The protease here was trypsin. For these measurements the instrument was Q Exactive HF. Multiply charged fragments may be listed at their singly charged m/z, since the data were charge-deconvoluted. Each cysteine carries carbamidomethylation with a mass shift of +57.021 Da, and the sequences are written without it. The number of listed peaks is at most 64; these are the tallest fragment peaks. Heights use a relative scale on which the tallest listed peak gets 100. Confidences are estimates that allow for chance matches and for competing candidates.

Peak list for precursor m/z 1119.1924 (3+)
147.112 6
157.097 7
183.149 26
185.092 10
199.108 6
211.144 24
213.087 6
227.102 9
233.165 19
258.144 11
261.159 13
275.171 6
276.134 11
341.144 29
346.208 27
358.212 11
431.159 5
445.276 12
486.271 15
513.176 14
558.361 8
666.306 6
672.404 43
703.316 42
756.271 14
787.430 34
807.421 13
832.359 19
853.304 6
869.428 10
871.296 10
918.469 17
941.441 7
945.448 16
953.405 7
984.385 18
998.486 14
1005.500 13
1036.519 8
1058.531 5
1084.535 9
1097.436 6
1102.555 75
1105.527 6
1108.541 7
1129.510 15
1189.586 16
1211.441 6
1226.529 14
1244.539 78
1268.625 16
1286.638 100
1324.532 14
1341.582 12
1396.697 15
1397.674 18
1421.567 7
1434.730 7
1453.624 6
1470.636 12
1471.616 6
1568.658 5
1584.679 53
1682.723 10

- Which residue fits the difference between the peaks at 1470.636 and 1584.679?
  With a residue mass of 114.043, asparagine (N) matches the gap of 114.043.

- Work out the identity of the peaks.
  147.112 (y1 +K), 275.171 (y2 +Q), 346.208 (y3 +A), 445.276 (y4 +V), 558.361 (y5 +L), 672.404 (y6 +N), 787.430 (y7 +N[+0.9840]), 918.469 (y8 +M), 1005.500 (y9 +S), 1102.555 (y10 +P), 1189.586 (y11 +S), 1286.638 (y12 +P), 261.159 (b2 +FI), 869.428 (b7), 1129.510 (b9 +EM), 1244.539 (b10 +D), 1341.582 (b11 +P), 1470.636 (b12 +E), 1584.679 (b13 +N), 258.144 (y2-17), 1084.535 (y10-18), 1268.625 (y12-18), 1396.697 (y13-18), 1397.674 (y13-17), 1105.527 (y20-17^2+), 1226.529 (b10-18), 832.359 (b14-18^2+), 233.165 (a2), 157.097 (internal-PS-28), 183.149 (internal-PL-28), 185.092 (internal-PS), 199.108 (internal-PE-28), 211.144 (internal-PL), 213.087 (internal-DP), 227.102 (internal-PE), 276.134 (internal-FQ), 341.144 (internal-PEN), 358.212 (internal-PLF), 431.159 (internal-PSMN[+0.9840]), 486.271 (internal-PLFQ), 513.176 (internal-HEMD)

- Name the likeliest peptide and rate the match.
  FILDGWHEMDPENPLFQPSPSMN[+0.9840]NLVAQK (0.90); else FILDGWHEMDPENPLFQPSPSMNN[+0.9840]LVAQK (0.05)
The site of the modification is ambiguous.

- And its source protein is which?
  Hydroxyacyl-coenzyme A dehydrogenase, mitochondrial (Hadh, A0A9J7F9H9), residues 272 to 300 (shared; other genes: 3).

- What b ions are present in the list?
  b2, b7, b9, b10, b11, b12 and b13.

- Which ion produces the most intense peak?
  The peak at m/z 1286.638 belongs to y12, i.e. the last 12 residues (PSPSMNNLVAQK), charge 1+.